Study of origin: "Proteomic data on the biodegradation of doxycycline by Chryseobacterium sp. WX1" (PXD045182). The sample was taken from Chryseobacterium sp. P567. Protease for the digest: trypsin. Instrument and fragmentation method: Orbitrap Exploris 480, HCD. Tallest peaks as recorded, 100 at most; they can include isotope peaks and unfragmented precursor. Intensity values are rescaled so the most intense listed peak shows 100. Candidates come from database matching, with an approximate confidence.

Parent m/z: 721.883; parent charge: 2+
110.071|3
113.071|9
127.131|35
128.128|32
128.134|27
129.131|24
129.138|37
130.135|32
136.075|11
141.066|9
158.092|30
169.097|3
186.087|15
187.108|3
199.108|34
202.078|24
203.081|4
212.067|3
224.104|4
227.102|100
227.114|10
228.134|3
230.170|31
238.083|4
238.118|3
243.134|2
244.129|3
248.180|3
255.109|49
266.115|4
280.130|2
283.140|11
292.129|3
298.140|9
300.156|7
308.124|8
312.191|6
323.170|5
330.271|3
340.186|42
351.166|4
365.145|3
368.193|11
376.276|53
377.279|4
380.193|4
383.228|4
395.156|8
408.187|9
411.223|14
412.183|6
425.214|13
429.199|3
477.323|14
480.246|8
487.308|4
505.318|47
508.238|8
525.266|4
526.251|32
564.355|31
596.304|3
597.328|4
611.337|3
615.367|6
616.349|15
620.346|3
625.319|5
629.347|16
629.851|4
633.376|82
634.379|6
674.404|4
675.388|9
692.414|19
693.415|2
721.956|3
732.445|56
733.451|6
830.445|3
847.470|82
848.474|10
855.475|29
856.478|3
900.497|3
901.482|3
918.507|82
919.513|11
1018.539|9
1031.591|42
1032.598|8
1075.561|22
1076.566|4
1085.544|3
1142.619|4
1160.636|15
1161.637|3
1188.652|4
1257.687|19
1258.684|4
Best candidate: NAPELADVQEK[TMT6plex] (0.90)
Elemental formula: C59[13C]4H104N15[15N]O22 | Monoisotopic mass: 1441.7616 Da | Share of listed intensity explained: 75% | Bond coverage: 9 of 10 | Measured neutral mass: 1441.751 Da
Identified fragments: reporter ion = 127.131, reporter ion = 128.128, reporter ion = 128.134, reporter ion = 129.131, reporter ion = 129.138, reporter ion = 130.135, a2 = 158.092, int AP = 169.097, b2 = 186.087, int PE-CO = 199.108, int PE = 227.102, int VQ = 228.134, whole tag = 230.170, int EL = 243.134, b3-NH3 = 266.115, int APE-H2O = 280.130, b3 = 283.140, int APE = 298.140, int LAD = 300.156, int PEL = 340.186, y1 = 376.276, y1 isotope = 377.279, b4-NH3 = 395.156, int APEL = 411.223, b4 = 412.183, int ELAD = 429.199, y2-H2O = 487.308, y2 = 505.318, b5-NH3 = 508.238, b5 = 525.266, int PELAD = 526.251, b6 = 596.304, y3-H2O = 615.367, y3-NH3 = 616.349, y9-H2O²⁺ = 620.346, int PELADV = 625.319, y9²⁺ = 629.347, y9²⁺ isotope = 629.851, y3 = 633.376, y3 isotope = 634.379, y4 = 732.445, y4 isotope = 733.451, y5-NH3 = 830.445, y5 = 847.470, y5 isotope = 848.474, y6-H2O = 900.497, y6-NH3 = 901.482, y6 = 918.507, y6 isotope = 919.513, y7 = 1031.591, y7 isotope = 1032.598, y8-H2O = 1142.619, y8 = 1160.636, y8 isotope = 1161.637, y9 = 1257.687, y9 isotope = 1258.684